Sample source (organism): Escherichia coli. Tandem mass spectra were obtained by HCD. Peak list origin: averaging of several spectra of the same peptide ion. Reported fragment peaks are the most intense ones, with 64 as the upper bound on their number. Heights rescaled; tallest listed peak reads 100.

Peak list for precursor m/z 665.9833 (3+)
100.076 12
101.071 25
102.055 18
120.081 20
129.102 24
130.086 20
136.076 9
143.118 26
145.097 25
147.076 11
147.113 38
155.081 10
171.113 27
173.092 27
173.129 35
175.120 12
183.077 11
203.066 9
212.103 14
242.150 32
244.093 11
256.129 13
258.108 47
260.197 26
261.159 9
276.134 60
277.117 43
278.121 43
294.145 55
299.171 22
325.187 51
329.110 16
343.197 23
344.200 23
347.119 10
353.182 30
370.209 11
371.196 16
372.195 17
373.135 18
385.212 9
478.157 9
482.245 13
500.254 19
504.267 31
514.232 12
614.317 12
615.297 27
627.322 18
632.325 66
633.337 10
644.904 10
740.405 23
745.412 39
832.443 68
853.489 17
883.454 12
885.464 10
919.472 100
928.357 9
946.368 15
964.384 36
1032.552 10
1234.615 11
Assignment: ATTGTNSESDLSSIQDEIK (very high)
Mods: none
Formula: C80H134N22O37
Calculated monoisotopic mass: 1994.9280 Da
Intensity explained: 42%
Bonds covered: 10 of 18
Assigned peaks: y8 = 919.47; y7 = 832.44; y5 = 632.33; y6 = 745.41; y1 = 147.11; b10 = 964.38; y4 = 504.27; b2 = 173.09; y2 = 260.20; a2 = 145.10; Imm-Q = 101.07; y1-H2O = 129.10; y1-NH3 = 130.09; Imm-E = 102.06; internal-QDE = 373.14; b10-H2O = 946.37; b3-H2O = 256.13; y5-H2O = 614.32; y11 = 1234.62; b2-H2O = 155.08; y9 = 1032.55; y5 isotope = 633.34